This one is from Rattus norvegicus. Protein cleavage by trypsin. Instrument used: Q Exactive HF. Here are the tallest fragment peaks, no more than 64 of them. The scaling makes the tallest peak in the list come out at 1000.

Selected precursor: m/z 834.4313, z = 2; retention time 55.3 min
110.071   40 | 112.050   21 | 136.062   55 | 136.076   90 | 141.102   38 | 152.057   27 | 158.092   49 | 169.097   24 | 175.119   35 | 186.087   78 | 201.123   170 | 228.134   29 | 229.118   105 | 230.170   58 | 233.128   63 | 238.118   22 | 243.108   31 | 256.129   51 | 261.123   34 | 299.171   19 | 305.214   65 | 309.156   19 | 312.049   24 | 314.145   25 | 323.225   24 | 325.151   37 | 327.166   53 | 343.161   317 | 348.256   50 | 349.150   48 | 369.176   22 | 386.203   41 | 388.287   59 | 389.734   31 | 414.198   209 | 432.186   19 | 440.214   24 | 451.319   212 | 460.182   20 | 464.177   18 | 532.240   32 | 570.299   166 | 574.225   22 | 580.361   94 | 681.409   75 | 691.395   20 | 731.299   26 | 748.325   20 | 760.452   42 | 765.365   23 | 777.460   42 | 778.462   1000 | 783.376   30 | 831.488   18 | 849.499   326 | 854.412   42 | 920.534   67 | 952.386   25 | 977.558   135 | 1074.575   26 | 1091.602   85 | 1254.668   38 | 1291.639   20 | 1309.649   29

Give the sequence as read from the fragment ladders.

Precursor (2+) at m/z 834.4313: neutral mass 1666.848 Da.

The y ladder begins at 19.018 (water plus a proton) and is read from the C-terminus:
y1 451.319: +432.301 = K(+304.21)
y2 580.361: +129.042 = E
y3 681.409: +101.048 = T
y4 778.462: +97.053 = P
y5 849.499: +71.037 = A
y6 920.534: +71.035 = A
y7 977.558: +57.024 = G
y8 1091.602: +114.044 = N
y9 1254.668: +163.066 = Y
Mass difference, last y ion to MH+: 413.19 = an open gap

b ladder from the N-terminus, baseline proton = 1.007:
b2 229.118: +228.111 = possibly D + L/I, or E + V, or M + P
b3 343.161: +114.043 = N
b4 414.198: +71.037 = A
b? 748.325: +334.127 = an open gap

The steps fix {228.111}NAYNGAAPTEK[TMTpro], where a mass stands for residues that they leave open.

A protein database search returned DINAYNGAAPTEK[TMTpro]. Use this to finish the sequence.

228.111 Da is DI, whose residues add up to 228.111.
Calculated mass 1666.849 Da; observed 1666.848 Da.

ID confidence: very strong, 99%
Peak labels:
451.32 y1
580.36 y2
681.41 y3
778.46 y4
849.50 y5
920.53 y6
977.56 y7
1091.60 y8
1254.67 y9
229.12 b2
343.16 b3
414.20 b4
748.33 b7
760.45 y4-H2O
831.49 y5-H2O
1074.58 y8-NH3
325.15 b3-H2O
731.30 b7-NH3
201.12 a2
386.20 a4
141.10 int. AP-CO
158.09 int. NA-CO
169.10 int. AP
186.09 int. NA
228.13 int. IN
243.11 int. NGA
299.17 int. INA
314.15 int. NGAA
349.15 int. NAY
136.08 immonium Y
305.21 tag ion